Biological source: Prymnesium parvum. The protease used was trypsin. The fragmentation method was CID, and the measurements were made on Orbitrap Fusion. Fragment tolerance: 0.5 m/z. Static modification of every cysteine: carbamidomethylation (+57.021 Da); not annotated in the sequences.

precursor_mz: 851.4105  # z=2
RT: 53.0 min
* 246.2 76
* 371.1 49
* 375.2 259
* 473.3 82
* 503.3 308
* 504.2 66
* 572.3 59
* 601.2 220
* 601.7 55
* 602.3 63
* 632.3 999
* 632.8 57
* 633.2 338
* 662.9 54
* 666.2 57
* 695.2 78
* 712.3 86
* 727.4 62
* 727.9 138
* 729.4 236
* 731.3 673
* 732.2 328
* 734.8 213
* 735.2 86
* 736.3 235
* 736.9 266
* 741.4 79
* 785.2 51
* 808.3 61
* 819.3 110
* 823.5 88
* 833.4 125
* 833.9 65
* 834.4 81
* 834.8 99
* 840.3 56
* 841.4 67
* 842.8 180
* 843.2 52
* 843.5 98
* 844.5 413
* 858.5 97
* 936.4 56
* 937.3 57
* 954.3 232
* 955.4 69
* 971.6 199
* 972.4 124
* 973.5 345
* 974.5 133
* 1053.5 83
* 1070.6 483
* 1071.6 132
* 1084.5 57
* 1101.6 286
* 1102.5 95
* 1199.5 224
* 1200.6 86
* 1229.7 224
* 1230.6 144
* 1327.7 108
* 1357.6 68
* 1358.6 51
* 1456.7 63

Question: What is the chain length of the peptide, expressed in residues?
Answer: Residues: 14.

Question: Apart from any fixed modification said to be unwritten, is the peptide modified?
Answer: No.

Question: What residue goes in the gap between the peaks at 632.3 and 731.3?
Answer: Measured gap 99.0 versus residue mass 99.1: a match to valine (V).

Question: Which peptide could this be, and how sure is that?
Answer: MVNQQQEIVEQEAR - 99%

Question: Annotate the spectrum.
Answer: 246.2: y2 | 375.2: y3 | 503.3: y4 | 632.3: y5 | 731.3: y6 | 844.5: y7 | 973.5: y8 | 1101.6: y9 | 1229.7: y10 | 1357.6: y11 | 473.3: b4 | 601.2: b5 | 729.4: b6 | 858.5: b7 | 971.6: b8 | 1070.6: b9 | 1199.5: b10 | 1327.7: b11 | 1456.7: b12 | 1084.5: y9-NH3 | 727.4: y12-H2O(2+) | 712.3: b6-NH3 | 840.3: b7-H2O | 841.4: b7-NH3 | 1053.5: b9-NH3 | 504.2: y4 13C | 732.2: y6 13C | 972.4: b8 13C | 974.5: y8 13C | 1071.6: b9 13C | 1102.5: y9 13C | 1200.6: b10 13C | 1230.6: y10 13C | 1358.6: y11 13C

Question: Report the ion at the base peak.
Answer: Peak at m/z 632.3, assigned y5: the last 5 residues (EQEAR), charge 1+.

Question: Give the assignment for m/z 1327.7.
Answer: Identity of m/z 1327.7: b11 - the first 11 residues (MVNQQQEIVEQ), charge 1+.

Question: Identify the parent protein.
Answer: rRNA-processing protein EBP2 (AB1Y20_007937, A0AB34ISA6), residues 117 to 130.